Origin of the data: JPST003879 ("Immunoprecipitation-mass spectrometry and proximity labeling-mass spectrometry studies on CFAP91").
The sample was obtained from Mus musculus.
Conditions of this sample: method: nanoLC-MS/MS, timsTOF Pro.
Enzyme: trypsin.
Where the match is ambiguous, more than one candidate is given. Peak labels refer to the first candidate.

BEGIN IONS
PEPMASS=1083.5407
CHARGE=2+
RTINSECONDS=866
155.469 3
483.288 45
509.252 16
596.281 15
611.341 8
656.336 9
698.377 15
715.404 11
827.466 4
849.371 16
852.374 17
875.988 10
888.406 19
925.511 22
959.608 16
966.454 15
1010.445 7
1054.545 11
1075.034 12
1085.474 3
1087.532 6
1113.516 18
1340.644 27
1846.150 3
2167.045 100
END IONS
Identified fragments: 852.374 y7 | 1340.644 y11 | 483.288 b4 | 611.341 b5 | 698.377 b6 | 925.511 b8 | 1054.545 b9 | 1075.034 p-NH3++
Possible identities:
  (cam)-LQALQSQVEFLEQSM(ox)VDK, 40%
Neutral mass: 2165.067 Da